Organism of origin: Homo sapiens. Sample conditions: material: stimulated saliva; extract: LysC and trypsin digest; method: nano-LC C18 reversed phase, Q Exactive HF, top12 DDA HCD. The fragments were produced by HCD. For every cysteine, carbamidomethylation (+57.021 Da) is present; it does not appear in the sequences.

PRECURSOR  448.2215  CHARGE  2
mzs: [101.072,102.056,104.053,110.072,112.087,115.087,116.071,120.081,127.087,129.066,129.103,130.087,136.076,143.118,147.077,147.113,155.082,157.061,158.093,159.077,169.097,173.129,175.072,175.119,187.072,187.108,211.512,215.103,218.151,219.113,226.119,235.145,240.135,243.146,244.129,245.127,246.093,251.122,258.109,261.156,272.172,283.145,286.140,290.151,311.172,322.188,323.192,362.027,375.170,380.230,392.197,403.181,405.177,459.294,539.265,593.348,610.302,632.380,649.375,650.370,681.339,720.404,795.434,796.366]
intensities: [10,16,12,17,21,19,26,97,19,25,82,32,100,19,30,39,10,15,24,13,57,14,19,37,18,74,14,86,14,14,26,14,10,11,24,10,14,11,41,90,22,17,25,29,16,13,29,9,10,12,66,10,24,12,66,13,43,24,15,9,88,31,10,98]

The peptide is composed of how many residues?
Its length is 8 residues.

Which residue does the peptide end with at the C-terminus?
Lysine, K.

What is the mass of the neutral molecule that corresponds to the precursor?
894.428 Da, from (m/z − 1.00728) × 2.

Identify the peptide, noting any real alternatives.
VDAAFMNK (confidence 99%)

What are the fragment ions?
y1 147.113
y2 261.156
y3 392.197
y4 539.265
y5 610.302
y6 681.339
y7 796.366
b2 215.103
b3 286.140
y1-H2O 129.103
y1-NH3 130.087
y2-H2O 243.146
y2-NH3 244.129
y3-NH3 375.170
a2 187.108
internal-DA-CO 159.077
internal-DA 187.072
internal-AF 219.113
internal-MN 246.093
internal-DAA 258.109
internal-AAF 290.151
internal-DAAF 405.177
Imm-M 104.053
Imm-F 120.081

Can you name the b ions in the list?
b2 and b3.

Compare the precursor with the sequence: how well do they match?
Error in ppm: +1.7 (calculated m/z 448.2207).

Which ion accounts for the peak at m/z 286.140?
You are looking at b3 at m/z 286.140, which corresponds to the first 3 residues (VDA), charge 1+.